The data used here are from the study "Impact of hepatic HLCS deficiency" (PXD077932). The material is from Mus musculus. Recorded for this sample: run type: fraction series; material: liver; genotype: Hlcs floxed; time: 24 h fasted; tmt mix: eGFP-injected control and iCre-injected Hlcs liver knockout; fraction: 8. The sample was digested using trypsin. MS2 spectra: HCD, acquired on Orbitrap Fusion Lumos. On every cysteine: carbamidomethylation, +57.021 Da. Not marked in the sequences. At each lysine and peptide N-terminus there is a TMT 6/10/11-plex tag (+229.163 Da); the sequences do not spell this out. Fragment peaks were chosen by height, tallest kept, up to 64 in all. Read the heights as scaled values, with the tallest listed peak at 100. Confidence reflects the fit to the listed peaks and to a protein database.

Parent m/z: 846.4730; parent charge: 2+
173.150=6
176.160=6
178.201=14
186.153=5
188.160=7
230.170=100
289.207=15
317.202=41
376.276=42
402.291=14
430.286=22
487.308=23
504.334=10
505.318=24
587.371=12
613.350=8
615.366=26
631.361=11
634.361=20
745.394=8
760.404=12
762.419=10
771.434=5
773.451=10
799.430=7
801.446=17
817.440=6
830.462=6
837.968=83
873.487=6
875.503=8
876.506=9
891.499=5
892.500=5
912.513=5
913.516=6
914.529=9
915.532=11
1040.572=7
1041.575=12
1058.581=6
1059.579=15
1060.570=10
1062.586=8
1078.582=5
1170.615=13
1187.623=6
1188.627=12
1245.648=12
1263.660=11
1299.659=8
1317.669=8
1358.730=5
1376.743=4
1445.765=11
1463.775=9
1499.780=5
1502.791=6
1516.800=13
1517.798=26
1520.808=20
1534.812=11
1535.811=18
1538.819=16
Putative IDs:
1. SLGQW[Oxidation]LQEEK 70%
Measured neutral mass: 1690.931 Da
What each peak is:
whole tag	230.170
y1	376.276
b1	317.202
b4	615.366
y2	505.318
b3	487.308
b2	430.286
y3	634.361
a1	289.207
a2	402.291
a4	587.371
y4	762.419
y4-NH3	745.394
y5	875.503
b7-H2O	1040.572
b5-H2O	799.430
b5	817.440
b7	1058.581
b8	1187.623
b6-H2O	912.513